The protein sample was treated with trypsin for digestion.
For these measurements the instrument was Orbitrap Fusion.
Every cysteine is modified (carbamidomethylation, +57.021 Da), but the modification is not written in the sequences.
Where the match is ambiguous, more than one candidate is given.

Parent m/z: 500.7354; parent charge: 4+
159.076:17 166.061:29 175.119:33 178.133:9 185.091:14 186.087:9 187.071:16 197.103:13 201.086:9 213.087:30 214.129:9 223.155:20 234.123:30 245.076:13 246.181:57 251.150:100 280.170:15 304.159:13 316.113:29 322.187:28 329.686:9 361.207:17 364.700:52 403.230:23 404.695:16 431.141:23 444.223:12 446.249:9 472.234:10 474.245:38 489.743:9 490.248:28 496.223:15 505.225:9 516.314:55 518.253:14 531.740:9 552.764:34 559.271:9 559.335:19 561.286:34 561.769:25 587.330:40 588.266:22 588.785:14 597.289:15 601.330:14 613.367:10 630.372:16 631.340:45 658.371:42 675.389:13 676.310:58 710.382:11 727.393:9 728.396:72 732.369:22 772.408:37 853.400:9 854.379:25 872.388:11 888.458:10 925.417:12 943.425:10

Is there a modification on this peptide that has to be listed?
No, nothing to report.

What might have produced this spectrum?
- LHAGVTFHDGSAMDAEDVK [very high, 99%]

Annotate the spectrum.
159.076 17 n/a
166.061 29 n/a
175.119 33 n/a
178.133 9 n/a
185.091 14 n/a
186.087 9 n/a
187.071 16 n/a
197.103 13 n/a
201.086 9 n/a
213.087 30 n/a
214.129 9 n/a
223.155 20 a2
234.123 30 n/a
245.076 13 n/a
246.181 57 y2
251.150 100 b2
280.170 15 n/a
304.159 13 n/a
316.113 29 internal-DAE
322.187 28 b3
329.686 9 n/a
361.207 17 y3
364.700 52 n/a
403.230 23 n/a
404.695 16 n/a
431.141 23 internal-DAED
444.223 12 n/a
446.249 9 n/a
472.234 10 y4-H2O
474.245 38 n/a
489.743 9 b9++
490.248 28 y4
496.223 15 n/a
505.225 9 n/a
516.314 55 n/a
518.253 14 b10++
531.740 9 n/a
552.764 34 b11-H2O++
559.271 9 n/a
559.335 19 n/a
561.286 34 y5
561.769 25 b11++
587.330 40 n/a
588.266 22 n/a
588.785 14 n/a
597.289 15 b12++
601.330 14 n/a
613.367 10 n/a
630.372 16 n/a
631.340 45 n/a
658.371 42 n/a
675.389 13 n/a
676.310 58 y6
710.382 11 n/a
727.393 9 n/a
728.396 72 n/a
732.369 22 n/a
772.408 37 n/a
853.400 9 n/a
854.379 25 n/a
872.388 11 n/a
888.458 10 n/a
925.417 12 n/a
943.425 10 n/a

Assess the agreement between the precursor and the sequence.
theoretical_mz=500.7349; error=+1.0 ppm.

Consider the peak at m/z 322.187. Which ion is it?
m/z 322.187 is labelled b3, which refers to the first 3 residues (LHA), charge 1+.